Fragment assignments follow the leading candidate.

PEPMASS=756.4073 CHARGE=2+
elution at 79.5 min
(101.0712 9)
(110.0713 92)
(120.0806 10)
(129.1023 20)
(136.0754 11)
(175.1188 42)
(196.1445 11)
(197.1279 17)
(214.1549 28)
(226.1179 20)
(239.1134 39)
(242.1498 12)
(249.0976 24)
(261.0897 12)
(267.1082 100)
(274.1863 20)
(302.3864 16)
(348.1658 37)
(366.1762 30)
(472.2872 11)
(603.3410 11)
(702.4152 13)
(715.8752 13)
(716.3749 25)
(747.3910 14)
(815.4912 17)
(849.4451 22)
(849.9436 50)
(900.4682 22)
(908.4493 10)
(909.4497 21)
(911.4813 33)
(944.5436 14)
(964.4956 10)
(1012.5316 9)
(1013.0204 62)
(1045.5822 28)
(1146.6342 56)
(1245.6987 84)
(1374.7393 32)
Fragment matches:
b2: 267.1082
imm. H: 110.0713
y11: 1245.6987
y10: 1146.6342
y1: 175.1188
a2: 239.1134
b3-H2O: 348.1658
y12: 1374.7393
b3: 366.1762
y9: 1045.5822
b2-H2O: 249.0976
b8: 909.4497
y2: 274.1863
y7: 815.4912
p-H2O++: 747.3910
y8: 944.5436
y6: 702.4152
y5: 603.3410
Peptide candidates:
1. HEVTTEIVSLEVR [99%]
Modifications: none; Molecular formula: C65H110N18O23; Monoisotopic mass: 1510.7991 Da; Mass error: +0.6 ppm; Protein: Syntaxin-binding protein 5-like (Stxbp5l, Q5DQR4); Position in protein: 545-557

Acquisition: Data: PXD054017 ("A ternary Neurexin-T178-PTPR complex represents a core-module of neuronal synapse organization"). Organisms in this study: Mus musculus and Rattus norvegicus. Brain or neuron membrane fractions solubilized in CL-91, affinity-purified, run briefly on SDS-PAGE, lanes cut in two sections, in-gel trypsin digest; nanoLC C18, acetic acid/acetonitrile gradient, Orbitrap Elite (CID top10) or Q Exactive HF-X (HCD top25), positive mode. Sample conditions: material: brain membrane fraction; treatment: none (input membranes); method: Q Exactive HF-X, HCD top25. Protease used: trypsin. Fragmentation by HCD.